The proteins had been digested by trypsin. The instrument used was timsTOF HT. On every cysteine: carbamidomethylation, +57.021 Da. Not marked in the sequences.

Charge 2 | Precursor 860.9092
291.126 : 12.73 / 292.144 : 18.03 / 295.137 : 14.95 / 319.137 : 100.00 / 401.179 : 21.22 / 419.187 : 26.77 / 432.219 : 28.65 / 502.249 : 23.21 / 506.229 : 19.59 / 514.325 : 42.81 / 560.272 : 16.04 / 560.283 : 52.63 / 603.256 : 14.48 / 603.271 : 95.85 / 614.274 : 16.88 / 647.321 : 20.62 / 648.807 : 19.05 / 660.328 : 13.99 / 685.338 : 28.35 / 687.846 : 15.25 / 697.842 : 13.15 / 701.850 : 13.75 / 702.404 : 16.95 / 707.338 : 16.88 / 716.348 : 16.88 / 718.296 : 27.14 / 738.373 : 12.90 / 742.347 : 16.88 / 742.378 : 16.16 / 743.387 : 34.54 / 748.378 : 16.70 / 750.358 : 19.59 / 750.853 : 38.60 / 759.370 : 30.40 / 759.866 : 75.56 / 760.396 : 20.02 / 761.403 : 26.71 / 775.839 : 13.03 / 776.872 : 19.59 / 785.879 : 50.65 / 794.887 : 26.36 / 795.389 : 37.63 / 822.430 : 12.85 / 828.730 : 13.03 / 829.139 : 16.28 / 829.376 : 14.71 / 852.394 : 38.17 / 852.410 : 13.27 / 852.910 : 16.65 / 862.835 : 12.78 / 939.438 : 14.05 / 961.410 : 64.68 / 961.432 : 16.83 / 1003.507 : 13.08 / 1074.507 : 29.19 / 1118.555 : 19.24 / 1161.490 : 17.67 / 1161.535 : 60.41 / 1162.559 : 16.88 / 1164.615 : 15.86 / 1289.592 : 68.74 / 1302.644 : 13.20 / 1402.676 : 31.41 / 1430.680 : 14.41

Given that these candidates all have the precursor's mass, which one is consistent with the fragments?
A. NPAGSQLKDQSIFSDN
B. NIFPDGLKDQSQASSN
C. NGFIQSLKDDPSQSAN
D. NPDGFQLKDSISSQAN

C

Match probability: 99%
Annotation:
y3: 291.13
y4: 419.19
y5: 506.23
y6: 603.27
y7: 718.30
y9: 961.43
y10: 1074.51
y11: 1161.54
y12: 1289.59
y13: 1402.68
y13^2: 701.85
b3: 319.14
b4: 432.22
b5: 560.28
b6: 647.32
b7: 760.40
b9: 1003.51
b10: 1118.56
b12: 1302.64
b13: 1430.68
b14^2: 759.37
b15^2: 794.89
y4-18: 401.18
y15-17^2: 795.39
b7-18: 742.38
b13-17^2: 707.34
b14-18^2: 750.36
b14-17^2: 750.85
b15-18^2: 785.88
parent-17^2: 852.39